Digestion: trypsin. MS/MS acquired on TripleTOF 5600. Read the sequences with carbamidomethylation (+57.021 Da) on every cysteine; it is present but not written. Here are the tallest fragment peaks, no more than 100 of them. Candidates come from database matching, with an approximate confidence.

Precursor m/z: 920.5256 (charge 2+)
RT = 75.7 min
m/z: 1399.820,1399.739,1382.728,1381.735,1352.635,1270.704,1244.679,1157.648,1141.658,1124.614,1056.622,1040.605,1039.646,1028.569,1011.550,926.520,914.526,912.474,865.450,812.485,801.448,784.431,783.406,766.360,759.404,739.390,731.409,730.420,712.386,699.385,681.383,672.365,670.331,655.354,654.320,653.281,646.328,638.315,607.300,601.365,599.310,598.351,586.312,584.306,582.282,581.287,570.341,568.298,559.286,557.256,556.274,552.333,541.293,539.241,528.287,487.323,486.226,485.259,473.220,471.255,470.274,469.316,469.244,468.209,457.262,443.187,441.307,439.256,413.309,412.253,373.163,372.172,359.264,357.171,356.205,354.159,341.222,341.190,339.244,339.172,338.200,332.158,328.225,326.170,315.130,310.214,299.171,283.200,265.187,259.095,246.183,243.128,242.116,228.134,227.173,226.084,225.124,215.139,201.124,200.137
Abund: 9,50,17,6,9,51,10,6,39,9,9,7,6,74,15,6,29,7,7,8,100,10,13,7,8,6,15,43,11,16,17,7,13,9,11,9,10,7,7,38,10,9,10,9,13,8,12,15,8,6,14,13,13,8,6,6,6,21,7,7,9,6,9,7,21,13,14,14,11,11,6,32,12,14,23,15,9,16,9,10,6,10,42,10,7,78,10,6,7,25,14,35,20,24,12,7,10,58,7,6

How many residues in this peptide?
A total of 16 residues.

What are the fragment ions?
246.183: y2
359.264: y3
487.323: y4
601.365: y5
730.420: y6
801.448: y7
914.526: y8
1028.569: y9
1141.658: y10
1270.704: y11
1399.739: y12
215.139: b2
328.225: b3
441.307: b4
570.341: b5
699.385: b6
812.485: b7
926.520: b8
469.316: y4-H2O
712.386: y6-H2O
784.431: y7-NH3
1011.550: y9-NH3
1124.614: y10-NH3
1381.735: y12-H2O
1382.728: y12-NH3
310.214: b3-H2O
552.333: b5-H2O
681.383: b6-H2O
200.137: internal-LN-CO
227.173: internal-LL
228.134: internal-LN
299.171: internal-NLA
315.130: internal-AEN
412.253: internal-LNLA
443.187: internal-AENQ
485.259: internal-LLEE

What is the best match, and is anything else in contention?
LTLLEELNLAENQLVK
Estimated probability: 99%

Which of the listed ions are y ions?
y2, y3, y4, y5, y6, y7, y8, y9, y10, y11 and y12.

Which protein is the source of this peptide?
Mimecan (ogna, A0A8C7M0V5), residues 167 to 182 (other genes whose proteins hold it: 1).